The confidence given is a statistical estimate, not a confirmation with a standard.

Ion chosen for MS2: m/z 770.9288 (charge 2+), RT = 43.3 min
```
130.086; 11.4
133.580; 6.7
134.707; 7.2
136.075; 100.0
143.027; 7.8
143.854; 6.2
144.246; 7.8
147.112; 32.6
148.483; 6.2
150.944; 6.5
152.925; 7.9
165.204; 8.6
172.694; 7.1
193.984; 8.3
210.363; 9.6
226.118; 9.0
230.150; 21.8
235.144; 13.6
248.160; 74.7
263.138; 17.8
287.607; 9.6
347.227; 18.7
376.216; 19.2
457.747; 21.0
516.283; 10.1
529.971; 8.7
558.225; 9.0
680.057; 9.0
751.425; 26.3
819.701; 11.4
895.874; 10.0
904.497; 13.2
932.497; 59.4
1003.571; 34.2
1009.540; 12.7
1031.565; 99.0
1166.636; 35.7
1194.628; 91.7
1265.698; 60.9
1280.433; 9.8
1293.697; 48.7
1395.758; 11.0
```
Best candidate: (+26.02)-RAPFALSYVYVTK
Conf.: 0.30
Alternative assignments: -
Fragment annotation: 136.075 [imm. Y], 1031.565 [b9], 1194.628 [b10], 248.160 [y2], 1265.698 [a11], 932.497 [b8], 1293.697 [b11], 1166.636 [a10], 1003.571 [a9], 147.112 [y1], 751.425 [b7-H2O], 230.150 [y2-H2O], 457.747 [b8-H2O++], 376.216 [b7-H2O++], 347.227 [y3], 263.138 [internal-YV], 235.144 [internal-YV-CO], 904.497 [a8], 130.086 [y1-NH3], 516.283 [b9++]

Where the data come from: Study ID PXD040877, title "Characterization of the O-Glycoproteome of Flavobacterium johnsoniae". Organism(s): Flavobacterium johnsoniae UW101. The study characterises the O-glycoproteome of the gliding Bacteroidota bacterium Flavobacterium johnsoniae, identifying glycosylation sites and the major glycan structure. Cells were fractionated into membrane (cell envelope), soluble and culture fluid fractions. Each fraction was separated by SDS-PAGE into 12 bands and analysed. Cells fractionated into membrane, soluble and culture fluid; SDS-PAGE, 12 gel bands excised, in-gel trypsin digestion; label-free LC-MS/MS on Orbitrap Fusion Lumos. Recorded for this sample: strain: UW101; extract: SDS-PAGE gel bands, trypsin digest. enzyme=trypsin. Acquisition instrument: Orbitrap Fusion Lumos.